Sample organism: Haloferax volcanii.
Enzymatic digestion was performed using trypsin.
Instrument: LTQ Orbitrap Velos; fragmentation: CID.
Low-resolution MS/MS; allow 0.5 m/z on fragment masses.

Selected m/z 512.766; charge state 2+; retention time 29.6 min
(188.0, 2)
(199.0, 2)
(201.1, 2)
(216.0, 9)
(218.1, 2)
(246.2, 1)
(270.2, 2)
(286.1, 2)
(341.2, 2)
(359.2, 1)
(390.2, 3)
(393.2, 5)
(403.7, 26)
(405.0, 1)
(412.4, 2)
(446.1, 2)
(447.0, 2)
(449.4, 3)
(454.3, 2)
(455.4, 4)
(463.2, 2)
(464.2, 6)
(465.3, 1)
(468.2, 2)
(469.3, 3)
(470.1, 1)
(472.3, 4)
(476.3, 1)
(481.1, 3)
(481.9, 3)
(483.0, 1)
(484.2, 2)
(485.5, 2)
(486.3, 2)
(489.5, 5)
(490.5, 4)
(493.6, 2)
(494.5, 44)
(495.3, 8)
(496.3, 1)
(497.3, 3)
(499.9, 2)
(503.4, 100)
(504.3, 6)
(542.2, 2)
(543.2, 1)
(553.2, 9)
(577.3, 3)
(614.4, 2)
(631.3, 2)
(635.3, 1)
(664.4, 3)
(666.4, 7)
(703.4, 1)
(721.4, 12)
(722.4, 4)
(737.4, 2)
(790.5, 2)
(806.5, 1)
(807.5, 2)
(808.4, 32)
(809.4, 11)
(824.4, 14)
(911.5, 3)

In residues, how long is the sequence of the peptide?
Its length is 10 residues.

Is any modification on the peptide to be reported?
No modification to report.

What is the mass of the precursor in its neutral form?
Subtract 1.00728 from the m/z and multiply the result by 2: 1023.517 Da.

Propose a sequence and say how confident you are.
LSSAIYGDAK
Reliability: strong, 90%

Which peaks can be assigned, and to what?
y2	218.1
y4	390.2
y8-H2O^2	403.7
b5	472.3
precursor-H2O^2	503.4
y5	553.2
a7	664.4
y6	666.4
y7	737.4
y8	824.4
y9	911.5

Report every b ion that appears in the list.
b5.

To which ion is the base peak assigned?
The ion precursor-H2O^2 accounts for m/z 503.4: the whole peptide after loss of water.